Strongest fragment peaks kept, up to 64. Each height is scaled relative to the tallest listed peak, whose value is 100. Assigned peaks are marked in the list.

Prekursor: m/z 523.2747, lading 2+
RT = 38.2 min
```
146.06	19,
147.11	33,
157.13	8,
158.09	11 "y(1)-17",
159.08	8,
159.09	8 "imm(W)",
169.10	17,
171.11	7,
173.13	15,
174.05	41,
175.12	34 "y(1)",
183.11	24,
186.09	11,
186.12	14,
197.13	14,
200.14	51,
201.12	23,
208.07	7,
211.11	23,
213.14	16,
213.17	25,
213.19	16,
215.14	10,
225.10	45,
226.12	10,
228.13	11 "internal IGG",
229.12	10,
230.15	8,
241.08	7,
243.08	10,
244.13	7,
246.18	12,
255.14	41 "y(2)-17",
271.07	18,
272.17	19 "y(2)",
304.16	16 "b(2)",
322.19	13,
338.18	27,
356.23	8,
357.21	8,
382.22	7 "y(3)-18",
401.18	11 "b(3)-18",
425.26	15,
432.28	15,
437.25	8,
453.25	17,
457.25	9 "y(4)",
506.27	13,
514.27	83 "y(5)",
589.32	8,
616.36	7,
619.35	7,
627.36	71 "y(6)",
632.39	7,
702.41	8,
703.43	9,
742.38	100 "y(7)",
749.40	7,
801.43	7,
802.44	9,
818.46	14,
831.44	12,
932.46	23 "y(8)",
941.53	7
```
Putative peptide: LW[Trp->Kynurenin]DIGGQPR
Estimated probability: 0.45
Next best: IW[Trp->Kynurenin]DIGGQPR (0.45)
The sequence fits with Ile and with Leu.
Observed mass: 1044.535 Da

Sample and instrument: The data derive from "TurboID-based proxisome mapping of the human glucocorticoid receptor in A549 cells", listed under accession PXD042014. Derived from Homo sapiens. Sample conditions: strain: A549; material: cells; extract: streptavidin pull-down of biotinylated proteins. Peptides were generated by digestion with trypsin. For these measurements the instrument was Q Exactive HF and fragmentation was done by HCD.